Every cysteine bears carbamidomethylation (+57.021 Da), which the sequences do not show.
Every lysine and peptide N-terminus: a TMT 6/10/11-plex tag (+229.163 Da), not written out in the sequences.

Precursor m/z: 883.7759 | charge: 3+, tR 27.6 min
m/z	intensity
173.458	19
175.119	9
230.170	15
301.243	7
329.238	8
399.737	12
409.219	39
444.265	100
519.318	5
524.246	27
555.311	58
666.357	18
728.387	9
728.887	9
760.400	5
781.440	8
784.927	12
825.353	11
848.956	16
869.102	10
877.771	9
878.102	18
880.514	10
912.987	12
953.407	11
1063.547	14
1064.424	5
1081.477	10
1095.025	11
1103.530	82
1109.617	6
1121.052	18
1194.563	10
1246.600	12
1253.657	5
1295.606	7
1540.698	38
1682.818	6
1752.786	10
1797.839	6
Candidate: VDPTRVPDGSTTLQQWDDFSR
ID confidence: firm
Modifications: only the fixed ones | Elemental formula: C112[13C]4H178N31[15N]O39 | Error: +1.0 ppm | Backbone bonds with an ion: 14 of 20 | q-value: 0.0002 | Protein match: Tektin-2 (TEKT2, Q9UIF3) | Protein positions: 203-223 | Organism: Homo sapiens | Precursor neutral mass: 2648.306 Da
Fragment ions:
173.458	19	?
175.119	9	y1+
230.170	15	intact tag
301.243	7	a1+
329.238	8	b1+
399.737	12	b5++
409.219	39	y3+
444.265	100	b2+
519.318	5	?
524.246	27	y4+
555.311	58	b8++
666.357	18	int PTRVPD
728.387	9	b12++
728.887	9	b12++ iso1
760.400	5	?
781.440	8	b5-NH3+
784.927	12	b13++
825.353	11	y6+
848.956	16	b14++
869.102	10	?
877.771	9	prec-H2O+++
878.102	18	prec-NH3+++
880.514	10	b6-NH3+
912.987	12	b15++
953.407	11	y7+
1063.547	14	b17++
1064.424	5	?
1081.477	10	y8+
1095.025	11	y19-NH3++
1103.530	82	y19++
1109.617	6	b8+
1121.052	18	b18++
1194.563	10	y9+
1246.600	12	?
1253.657	5	b10+
1295.606	7	y10+
1540.698	38	y13+
1682.818	6	?
1752.786	10	y15+
1797.839	6	?

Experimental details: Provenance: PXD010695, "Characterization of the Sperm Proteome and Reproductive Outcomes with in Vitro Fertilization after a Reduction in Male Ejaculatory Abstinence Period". Sample source (organism): Homo sapiens. Conditions of this sample: material: sperm from semen; clinical group: normal. Digest: trypsin. Spectra from Orbitrap Fusion, fragmentation method HCD.